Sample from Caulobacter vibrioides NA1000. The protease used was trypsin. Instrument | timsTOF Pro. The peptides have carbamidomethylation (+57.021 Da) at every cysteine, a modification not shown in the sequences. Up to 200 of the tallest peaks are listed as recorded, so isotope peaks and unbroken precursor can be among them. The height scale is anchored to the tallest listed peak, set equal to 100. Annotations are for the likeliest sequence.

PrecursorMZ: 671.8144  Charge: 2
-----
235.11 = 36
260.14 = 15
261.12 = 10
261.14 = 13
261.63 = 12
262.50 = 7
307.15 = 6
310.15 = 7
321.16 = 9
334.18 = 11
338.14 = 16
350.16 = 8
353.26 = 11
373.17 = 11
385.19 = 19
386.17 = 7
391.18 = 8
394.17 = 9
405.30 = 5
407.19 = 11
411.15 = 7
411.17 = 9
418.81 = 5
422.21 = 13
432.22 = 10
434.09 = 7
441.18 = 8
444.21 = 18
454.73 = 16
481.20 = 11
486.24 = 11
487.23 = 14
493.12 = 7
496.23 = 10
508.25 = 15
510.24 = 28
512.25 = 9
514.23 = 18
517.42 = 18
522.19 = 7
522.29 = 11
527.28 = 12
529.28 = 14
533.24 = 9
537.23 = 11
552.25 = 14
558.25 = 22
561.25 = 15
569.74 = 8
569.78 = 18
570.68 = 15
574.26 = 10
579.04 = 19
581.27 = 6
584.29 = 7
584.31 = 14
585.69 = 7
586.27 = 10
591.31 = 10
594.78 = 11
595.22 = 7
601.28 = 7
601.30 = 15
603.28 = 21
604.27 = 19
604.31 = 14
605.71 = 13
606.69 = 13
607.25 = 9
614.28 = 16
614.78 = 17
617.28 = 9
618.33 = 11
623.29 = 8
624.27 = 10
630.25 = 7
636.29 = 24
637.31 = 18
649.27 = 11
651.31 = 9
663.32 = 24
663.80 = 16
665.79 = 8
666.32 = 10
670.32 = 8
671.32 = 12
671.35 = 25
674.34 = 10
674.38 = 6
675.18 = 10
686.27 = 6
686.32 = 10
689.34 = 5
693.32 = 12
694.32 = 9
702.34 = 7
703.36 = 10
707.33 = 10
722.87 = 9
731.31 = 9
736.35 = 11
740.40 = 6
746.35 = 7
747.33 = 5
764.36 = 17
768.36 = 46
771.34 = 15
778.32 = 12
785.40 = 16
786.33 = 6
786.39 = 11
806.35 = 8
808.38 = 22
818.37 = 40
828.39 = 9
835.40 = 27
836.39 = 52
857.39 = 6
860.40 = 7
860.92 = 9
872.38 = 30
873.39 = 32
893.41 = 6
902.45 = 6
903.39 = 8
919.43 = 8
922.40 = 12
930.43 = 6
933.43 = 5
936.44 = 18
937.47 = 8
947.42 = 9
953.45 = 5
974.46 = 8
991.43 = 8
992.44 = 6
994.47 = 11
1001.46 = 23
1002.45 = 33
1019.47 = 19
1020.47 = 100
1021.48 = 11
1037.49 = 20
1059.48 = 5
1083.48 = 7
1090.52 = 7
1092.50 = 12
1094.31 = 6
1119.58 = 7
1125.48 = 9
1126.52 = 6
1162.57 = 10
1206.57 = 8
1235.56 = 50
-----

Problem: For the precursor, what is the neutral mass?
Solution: With 1.00728 as the proton mass, (m/z − 1.00728) × 2 = 1341.614 Da.

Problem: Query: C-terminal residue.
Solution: Threonine, i.e. T.

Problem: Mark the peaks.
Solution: 1020.47 b11-NH3; 818.37 b9-NH3; 235.11 b2; 835.40 b9; 663.32 precursor-NH3²⁺; 636.29 b6; 808.38 y8; 1037.49 b11; 1019.47 b11-H2O; 936.44 b10; 764.36 b8; 508.25 y4; 693.32 b7; 1021.48 b11-NH3 M+1; 334.18 b3; 407.19 y3; 707.33 y7; 919.43 b10-NH3; 991.43 y10-H2O; 746.35 b8-H2O; 1090.52 y11-H2O; 992.44 y10-H2O M+1; 689.34 y7-H2O; 747.33 b8-NH3

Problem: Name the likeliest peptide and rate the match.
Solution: AYVSNTGAATTWT, probability 99%

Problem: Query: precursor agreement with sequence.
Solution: By calculation the m/z is 671.8173, which means an error of -4.4 ppm.

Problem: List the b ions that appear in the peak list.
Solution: b2, b3, b6, b7, b8, b9, b10 and b11.

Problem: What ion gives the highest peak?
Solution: The ion at m/z 1020.47 is b11-NH3, corresponding to the first 11 residues (AYVSNTGAATT), charge 1+ after loss of ammonia.